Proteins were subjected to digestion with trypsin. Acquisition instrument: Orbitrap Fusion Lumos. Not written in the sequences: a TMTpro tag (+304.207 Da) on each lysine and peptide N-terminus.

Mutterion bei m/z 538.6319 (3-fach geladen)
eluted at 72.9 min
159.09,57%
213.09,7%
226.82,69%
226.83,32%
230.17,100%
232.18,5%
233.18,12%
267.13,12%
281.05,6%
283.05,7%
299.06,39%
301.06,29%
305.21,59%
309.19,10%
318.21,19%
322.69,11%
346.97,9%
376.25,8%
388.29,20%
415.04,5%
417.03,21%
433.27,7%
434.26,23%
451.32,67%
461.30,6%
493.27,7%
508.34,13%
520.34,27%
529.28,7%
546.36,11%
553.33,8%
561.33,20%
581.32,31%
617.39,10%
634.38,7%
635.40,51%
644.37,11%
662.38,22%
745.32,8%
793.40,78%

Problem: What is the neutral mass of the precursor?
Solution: The value is 1612.874 Da, the product of (m/z − 1.00728) and 3.

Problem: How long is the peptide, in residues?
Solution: 8 residues long.

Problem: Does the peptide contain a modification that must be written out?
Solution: No modifications to list.

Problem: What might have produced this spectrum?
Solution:
1) EFPDWPSK: 95%

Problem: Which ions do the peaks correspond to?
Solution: {"159.09": "imm(W)", "305.21": "cleaved tag", "318.21": "y3(2+)", "434.26": "b1", "451.32": "y1", "520.34": "y2-H2O", "553.33": "a2", "581.32": "b2", "617.39": "y3-H2O", "635.40": "y3", "793.40": "b4"}

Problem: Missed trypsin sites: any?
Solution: Zero.

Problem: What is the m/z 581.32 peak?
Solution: m/z 581.32: b2, the first 2 residues (EF), charge 1+.